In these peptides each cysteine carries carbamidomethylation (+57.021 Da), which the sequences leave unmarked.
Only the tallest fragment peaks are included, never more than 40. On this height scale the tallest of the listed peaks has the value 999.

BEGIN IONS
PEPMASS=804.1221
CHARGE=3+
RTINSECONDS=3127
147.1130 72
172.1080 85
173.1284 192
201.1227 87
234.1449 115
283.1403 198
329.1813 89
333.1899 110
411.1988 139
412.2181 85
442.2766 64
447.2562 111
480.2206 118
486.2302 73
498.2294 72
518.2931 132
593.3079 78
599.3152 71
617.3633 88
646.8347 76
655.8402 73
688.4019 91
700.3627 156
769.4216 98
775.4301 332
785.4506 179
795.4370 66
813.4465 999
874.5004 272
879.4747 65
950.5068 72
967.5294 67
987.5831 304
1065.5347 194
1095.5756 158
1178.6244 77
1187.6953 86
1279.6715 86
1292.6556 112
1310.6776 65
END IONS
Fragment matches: y1 147.1130, internal SI-CO 173.1284, internal SI 201.1227, y2 234.1449, internal PGQ 283.1403, internal QSI 329.1813, internal PGQQ 411.1988, y4 447.2562, b4 486.2302, internal PGQQS 498.2294, y5 518.2931, b5 599.3152, y6 617.3633, b12-H2O++ 646.8347, b12++ 655.8402, y7 688.4019, b6 700.3627, y8 775.4301, a7 785.4506, b7-H2O 795.4370, b7 813.4465, y9 874.5004, b9 967.5294, y10 987.5831, b10 1095.5756, y12 1187.6953, b12-H2O 1292.6556, b12 1310.6776
Best hit: DRVDITLPGQQSILVSAVANVSK (90%)
Precursor mass error: +9.0 ppm; Matched intensity: 80%; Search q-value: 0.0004; Precursor neutral mass: 2409.344 Da

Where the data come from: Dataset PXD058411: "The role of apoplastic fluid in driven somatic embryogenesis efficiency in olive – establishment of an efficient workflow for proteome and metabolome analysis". The biological source of the sample is Olea europaea subsp. europaea. Recorded for this sample: strain: cultivar Galega vulgar, embryogenic line; material: conditioned culture medium (secretome). Protease for the digest: trypsin. Measured on Orbitrap Exploris 240.